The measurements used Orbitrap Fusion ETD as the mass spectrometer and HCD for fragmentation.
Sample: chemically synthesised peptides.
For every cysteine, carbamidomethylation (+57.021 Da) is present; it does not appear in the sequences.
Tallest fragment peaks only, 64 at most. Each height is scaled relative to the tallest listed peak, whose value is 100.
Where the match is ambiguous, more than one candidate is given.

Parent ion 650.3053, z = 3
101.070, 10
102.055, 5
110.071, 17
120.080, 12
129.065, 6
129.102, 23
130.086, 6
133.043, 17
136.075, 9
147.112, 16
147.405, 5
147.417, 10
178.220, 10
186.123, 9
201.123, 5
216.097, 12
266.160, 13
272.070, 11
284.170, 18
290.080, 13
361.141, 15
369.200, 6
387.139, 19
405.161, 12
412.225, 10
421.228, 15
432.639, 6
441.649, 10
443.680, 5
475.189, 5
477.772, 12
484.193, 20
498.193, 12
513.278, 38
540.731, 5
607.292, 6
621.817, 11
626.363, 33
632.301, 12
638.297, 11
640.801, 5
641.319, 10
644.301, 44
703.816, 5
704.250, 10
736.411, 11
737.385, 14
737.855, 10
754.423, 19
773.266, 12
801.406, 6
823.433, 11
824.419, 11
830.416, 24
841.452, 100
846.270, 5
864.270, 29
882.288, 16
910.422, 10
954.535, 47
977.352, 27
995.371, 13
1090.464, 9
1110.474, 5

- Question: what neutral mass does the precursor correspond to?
  Computed: 1947.894 Da. Method: (m/z − 1.00728) × 3.

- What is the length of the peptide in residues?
  Its length is 16 residues.

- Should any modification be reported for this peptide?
  No modification to report.

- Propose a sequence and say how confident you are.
  ECGKSCCILSQLTQHK
Assignment confidence: very strong
Runners-up: none found

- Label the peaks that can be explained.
  101.070 [imm Q]; 102.055 [a1+]; 110.071 [imm H]; 129.102 [y1-H2O+]; 130.086 [y1-NH3+]; 133.043 [imm C(cam)]; 147.112 [y1+]; 186.123 [GK internal]; 201.123 [LS internal]; 216.097 [SQ internal]; 266.160 [y2-H2O+]; 272.070 [b2-H2O+]; 284.170 [y2+]; 290.080 [b2+]; 369.200 [y6-NH3++]; 412.225 [y3+]; 421.228 [y7++]; 432.639 [b7-H2O++]; 441.649 [b7++]; 475.189 [b4+]; 477.772 [y8++]; 498.193 [b8++]; 513.278 [y4+]; 607.292 [y15+++]; 626.363 [y5+]; 644.301 [p-H2O+++]; 704.250 [b6-H2O+]; 736.411 [y6-H2O+]; 737.385 [y6-NH3+]; 737.855 [y12++]; 754.423 [y6+]; 823.433 [y7-H2O+]; 824.419 [y7-NH3+]; 830.416 [y14++]; 841.452 [y7+]; 864.270 [b7-H2O+]; 882.288 [b7+]; 910.422 [y15++]; 954.535 [y8+]; 977.352 [b8-H2O+]; 995.371 [b8+]; 1090.464 [b9-H2O+]